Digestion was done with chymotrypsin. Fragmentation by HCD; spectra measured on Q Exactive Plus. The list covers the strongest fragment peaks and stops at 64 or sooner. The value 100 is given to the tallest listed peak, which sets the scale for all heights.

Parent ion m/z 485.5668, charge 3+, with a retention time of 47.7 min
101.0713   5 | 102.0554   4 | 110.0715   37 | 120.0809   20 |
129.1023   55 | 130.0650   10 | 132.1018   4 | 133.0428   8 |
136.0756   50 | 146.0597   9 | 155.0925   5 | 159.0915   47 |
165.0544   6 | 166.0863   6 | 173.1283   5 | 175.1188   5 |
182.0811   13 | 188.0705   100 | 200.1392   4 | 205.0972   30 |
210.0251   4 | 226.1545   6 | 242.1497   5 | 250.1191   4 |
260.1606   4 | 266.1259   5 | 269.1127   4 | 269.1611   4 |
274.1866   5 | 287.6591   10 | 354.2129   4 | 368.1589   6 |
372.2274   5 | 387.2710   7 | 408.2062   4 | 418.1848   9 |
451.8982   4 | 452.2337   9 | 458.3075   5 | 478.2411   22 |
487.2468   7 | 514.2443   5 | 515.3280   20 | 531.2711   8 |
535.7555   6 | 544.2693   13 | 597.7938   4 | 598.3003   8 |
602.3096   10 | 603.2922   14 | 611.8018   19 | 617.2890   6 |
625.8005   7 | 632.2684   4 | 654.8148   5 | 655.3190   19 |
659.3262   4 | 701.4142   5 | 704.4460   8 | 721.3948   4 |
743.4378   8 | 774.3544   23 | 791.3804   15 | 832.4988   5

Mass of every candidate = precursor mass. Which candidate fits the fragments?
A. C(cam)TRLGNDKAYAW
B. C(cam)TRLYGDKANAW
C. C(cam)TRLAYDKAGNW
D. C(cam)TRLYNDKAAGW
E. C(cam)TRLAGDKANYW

E, that is, C(cam)TRLAGDKANYW.

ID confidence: almost certain
What each peak is: 133.0428: a1; 136.0756: immonium Y; 159.0915: immonium W; 205.0972: y1; 242.1497: LAG internal; 368.1589: y2; 418.1848: b3; 478.2411: b9-H2O²⁺; 487.2468: b9²⁺; 514.2443: b4-NH3; 531.2711: b4; 535.7555: b10-NH3²⁺; 544.2693: b10²⁺; 602.3096: b5; 617.2890: b11-NH3²⁺; 625.8005: b11²⁺; 659.3262: b6; 774.3544: b7